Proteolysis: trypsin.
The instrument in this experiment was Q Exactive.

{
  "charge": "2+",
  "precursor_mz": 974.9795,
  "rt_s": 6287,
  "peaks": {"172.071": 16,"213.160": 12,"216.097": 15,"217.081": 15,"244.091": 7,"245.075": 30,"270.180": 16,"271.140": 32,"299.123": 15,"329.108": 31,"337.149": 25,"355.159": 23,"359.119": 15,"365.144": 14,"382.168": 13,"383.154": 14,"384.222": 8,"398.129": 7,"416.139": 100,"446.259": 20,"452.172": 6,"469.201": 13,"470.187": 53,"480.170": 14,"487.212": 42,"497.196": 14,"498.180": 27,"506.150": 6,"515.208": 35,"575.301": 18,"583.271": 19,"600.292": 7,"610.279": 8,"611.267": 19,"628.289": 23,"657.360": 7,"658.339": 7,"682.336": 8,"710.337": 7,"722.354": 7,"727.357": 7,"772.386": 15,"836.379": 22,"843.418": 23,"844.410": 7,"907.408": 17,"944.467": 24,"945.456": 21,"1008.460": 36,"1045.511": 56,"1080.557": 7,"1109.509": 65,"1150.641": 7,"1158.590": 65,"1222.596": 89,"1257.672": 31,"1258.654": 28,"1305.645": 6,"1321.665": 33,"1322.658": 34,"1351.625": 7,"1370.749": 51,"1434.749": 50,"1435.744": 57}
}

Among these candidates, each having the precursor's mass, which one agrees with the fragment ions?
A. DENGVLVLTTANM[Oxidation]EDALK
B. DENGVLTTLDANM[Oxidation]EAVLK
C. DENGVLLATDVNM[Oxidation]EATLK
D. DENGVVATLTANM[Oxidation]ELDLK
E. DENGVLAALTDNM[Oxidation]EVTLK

Candidate A.

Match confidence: 99%
Annotated peaks: 446.259 = y4, 575.301 = y5, 836.379 = y7, 907.408 = y8, 1008.460 = y9, 1109.509 = y10, 1222.596 = y11, 1321.665 = y12, 1434.749 = y13, 245.075 = b2, 359.119 = b3, 416.139 = b4, 515.208 = b5, 628.289 = b6, 727.357 = b7, 658.339 = y6-CH4SO, 843.418 = y8-CH4SO, 944.467 = y9-CH4SO, 1045.511 = y10-CH4SO, 1158.590 = y11-CH4SO, 1370.749 = y13-CH4SO, 398.129 = b4-H2O, 497.196 = b5-H2O, 498.180 = b5-NH3, 610.279 = b6-H2O, 611.267 = b6-NH3, 710.337 = b7-NH3, 217.081 = a2, 487.212 = a5, 600.292 = a6, 172.071 = internal NG, 213.160 = internal VL, 216.097 = internal EN-CO, 244.091 = internal EN, 270.180 = internal GVL, 271.140 = internal NGV, 384.222 = internal NGVL, 506.150 = internal NM[Oxidation]ED, 1322.658 = y12+i, 1435.744 = y13+i